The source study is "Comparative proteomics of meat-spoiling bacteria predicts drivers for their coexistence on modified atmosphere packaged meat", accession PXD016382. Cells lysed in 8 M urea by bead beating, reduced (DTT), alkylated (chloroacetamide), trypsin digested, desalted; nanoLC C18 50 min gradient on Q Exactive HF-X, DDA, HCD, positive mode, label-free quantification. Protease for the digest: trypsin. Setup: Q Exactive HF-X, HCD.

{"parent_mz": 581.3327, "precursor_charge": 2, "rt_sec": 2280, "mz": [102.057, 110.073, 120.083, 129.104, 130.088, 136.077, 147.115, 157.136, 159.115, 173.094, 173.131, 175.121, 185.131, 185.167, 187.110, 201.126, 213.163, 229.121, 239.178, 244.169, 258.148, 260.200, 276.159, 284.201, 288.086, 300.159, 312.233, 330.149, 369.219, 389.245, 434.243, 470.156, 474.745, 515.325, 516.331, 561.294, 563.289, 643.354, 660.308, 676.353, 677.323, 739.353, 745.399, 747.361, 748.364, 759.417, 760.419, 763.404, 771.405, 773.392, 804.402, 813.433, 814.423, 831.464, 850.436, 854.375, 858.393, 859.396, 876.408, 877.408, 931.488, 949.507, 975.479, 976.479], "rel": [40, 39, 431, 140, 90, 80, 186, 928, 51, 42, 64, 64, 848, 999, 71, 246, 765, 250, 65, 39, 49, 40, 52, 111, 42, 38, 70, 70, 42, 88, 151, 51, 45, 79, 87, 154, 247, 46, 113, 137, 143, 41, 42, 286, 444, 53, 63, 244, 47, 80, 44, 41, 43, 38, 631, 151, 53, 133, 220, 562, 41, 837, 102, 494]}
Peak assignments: y1 175.12 | y4 434.24 | y5 563.29 | y7 763.40 | y8 850.44 | y9 949.51 | b2 213.16 | b3 312.23 | y7-H2O 745.40 | y9-H2O 931.49 | a2 185.17 | internal-IEG 300.16 | imm E 102.06
Proposed peptide: VIVSSIEGTTR
Match probability: 99%
Chemical formula: C49H88N14O18 | Theoretical neutral mass: 1160.6401 Da | Mass error: +9.2 ppm | Share of listed intensity explained: 35% | Backbone bonds with an ion: 6 of 10 | Protein: GTPase Der (der, A0A9Q3SZR8)
Probable second peptide in the scan: ALVEADGDLEK [z=2] - y1 147.12 | b2 185.13 | y2 276.16 | b3 284.20 | y3 389.25 | y5 561.29 | y7 747.36 | y8 876.41 | y9 975.48